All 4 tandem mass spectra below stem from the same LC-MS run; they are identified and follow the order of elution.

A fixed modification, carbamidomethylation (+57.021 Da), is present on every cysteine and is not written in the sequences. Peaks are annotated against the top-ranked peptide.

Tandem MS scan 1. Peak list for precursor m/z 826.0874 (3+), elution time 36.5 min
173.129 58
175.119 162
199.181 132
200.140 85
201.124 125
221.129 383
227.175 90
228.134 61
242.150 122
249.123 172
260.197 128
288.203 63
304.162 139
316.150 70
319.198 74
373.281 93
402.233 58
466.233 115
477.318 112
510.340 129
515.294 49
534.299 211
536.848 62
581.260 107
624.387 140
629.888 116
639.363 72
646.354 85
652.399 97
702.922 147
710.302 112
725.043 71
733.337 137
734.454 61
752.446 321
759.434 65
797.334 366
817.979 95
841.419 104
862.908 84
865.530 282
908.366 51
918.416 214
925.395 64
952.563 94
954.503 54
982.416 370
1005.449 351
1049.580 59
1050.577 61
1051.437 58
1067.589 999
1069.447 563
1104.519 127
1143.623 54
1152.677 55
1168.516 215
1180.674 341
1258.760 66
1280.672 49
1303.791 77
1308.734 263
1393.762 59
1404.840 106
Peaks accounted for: y3 at 319.198, y4 at 466.233, y5 at 581.260, y6 at 710.302, y7 at 797.334, y8 at 925.395, y9 at 982.416, y10 at 1069.447, y11 at 1168.516, y16^2 at 862.908, b2 at 227.175, b4 at 477.318, b5 at 624.387, b6 at 752.446, b7 at 865.530, b8 at 952.563, b9 at 1067.589, b9^2 at 534.299, b10 at 1180.674, b11 at 1308.734, y2-18 at 200.140, y2-17 at 201.124, y4-64 at 402.233, y7-64 at 733.337, y8-17 at 908.366, y10-64 at 1005.449, y10-18 at 1051.437, y11-64 at 1104.519, y17-17^2 at 918.416, b9-18 at 1049.580, b11-17^2 at 646.354, a2 at 199.181, a10 at 1152.677, internal-QV at 228.134, internal-QI at 242.150, internal-ISD at 316.150, b9-18 iso1 at 1050.577
Potential peptides: {"IILHFQISDIQVSGQSEDM(+15.99)TAK": 0.99}
Elemental formula: C107H174N28O37S
Source protein: Plectin (PLEC, Q15149)
Protein's organism: Homo sapiens
Stretches of unproven order: L3-H4, T20-K22

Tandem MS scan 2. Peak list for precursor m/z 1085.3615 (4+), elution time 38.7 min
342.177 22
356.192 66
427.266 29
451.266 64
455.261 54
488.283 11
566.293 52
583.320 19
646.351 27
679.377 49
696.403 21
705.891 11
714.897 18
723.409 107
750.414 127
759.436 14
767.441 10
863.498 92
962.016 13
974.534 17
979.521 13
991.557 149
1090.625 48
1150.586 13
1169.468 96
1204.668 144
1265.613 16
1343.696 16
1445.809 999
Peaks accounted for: y3 at 451.266, y4 at 566.293, y5 at 679.377, y6 at 750.414, y7 at 863.498, y8 at 991.557, y9 at 1090.625, y10 at 1204.668, y12 at 1445.809, y12^2 at 723.409, y8-17 at 974.534, y12-17^2 at 714.897, internal-QNV at 342.177, internal-LQN at 356.192, internal-LQNV at 455.261
Potential peptides: {"NLISLLEVLSGDSLPREKGRM(+15.99)RFHKLQNVQIALDYLR": 0.90}
Elemental formula: C192H321N57O55S
Source protein: Plectin (PLEC, Q15149)
Protein's organism: Homo sapiens
Stretches of unproven order: N1-K25, L26-Q27, Y35-R37

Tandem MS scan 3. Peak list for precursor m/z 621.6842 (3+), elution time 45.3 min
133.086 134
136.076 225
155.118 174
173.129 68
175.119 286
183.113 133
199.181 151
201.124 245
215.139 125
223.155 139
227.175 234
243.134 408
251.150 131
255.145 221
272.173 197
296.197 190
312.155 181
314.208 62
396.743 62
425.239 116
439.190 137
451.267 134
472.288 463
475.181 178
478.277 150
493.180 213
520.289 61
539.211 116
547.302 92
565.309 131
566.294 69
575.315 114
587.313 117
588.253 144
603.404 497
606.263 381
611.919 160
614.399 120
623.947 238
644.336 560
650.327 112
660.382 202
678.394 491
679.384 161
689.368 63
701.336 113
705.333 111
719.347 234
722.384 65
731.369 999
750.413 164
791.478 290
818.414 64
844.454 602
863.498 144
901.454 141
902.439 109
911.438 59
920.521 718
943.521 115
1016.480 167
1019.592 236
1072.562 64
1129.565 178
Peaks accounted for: y1 at 175.119, y2 at 272.173, y4 at 472.288, y5 at 587.313, y6 at 644.336, y7 at 731.369, y8 at 844.454, y9 at 943.521, y10 at 1072.562, y16^2 at 863.498, b4 at 478.277, b5 at 565.309, b6 at 678.394, b7 at 791.478, b8 at 920.521, b9 at 1019.592, y2-17 at 255.145, b5-18 at 547.302, b6-18 at 660.382, internal-IS-28 at 173.129, internal-IS-18 at 183.113, internal-LI-28 at 199.181, internal-IS at 201.124, internal-LE-28 at 215.139, internal-LI at 227.175, internal-LE at 243.134, internal-LIS-18 at 296.197, internal-LIS at 314.208
Potential peptides: {"HNLISLLEVLSGDSLPR": 0.95}
Elemental formula: C82H139N23O26
Source protein: Plectin (PLEC, Q15149)
Protein's organism: Homo sapiens
Stretches of unproven order: N2-I4, S14-L15

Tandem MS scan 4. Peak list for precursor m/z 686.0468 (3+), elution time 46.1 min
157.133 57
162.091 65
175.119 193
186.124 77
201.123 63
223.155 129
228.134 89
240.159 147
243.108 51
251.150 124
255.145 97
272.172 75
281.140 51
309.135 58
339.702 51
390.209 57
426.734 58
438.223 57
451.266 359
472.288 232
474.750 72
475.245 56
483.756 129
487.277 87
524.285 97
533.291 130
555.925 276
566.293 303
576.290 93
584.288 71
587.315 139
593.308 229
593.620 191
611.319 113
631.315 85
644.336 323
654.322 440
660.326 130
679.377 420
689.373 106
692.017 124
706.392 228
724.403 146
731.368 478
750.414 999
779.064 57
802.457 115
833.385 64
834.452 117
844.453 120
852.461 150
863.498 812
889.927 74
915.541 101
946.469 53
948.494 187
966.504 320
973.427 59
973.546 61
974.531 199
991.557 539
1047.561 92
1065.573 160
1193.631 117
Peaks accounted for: y1 at 175.119, y3 at 451.266, y4 at 566.293, y5 at 679.377, y6 at 750.414, y7 at 863.498, y8 at 991.557, y8-18 at 973.546, y8-17 at 974.531, y8-18^2 at 487.277
Potential peptides: {"(+42.01)-RFHKLQNVQIALDYLR": 0.90}
Elemental formula: C94H150N28O24
Source protein: Plectin (PLEC, Q15149)
Protein's organism: Homo sapiens
Stretches of unproven order: R1-V8, Y14-L15

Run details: Taxonomy: Homo sapiens. Sample conditions: material: protein complex of calmodulin and plectin actin-binding domain; treatment: cross-linking with DSS (disuccinimidyl suberate); method: LC-MS/MS, Q Exactive. MS/MS fragmentation: HCD.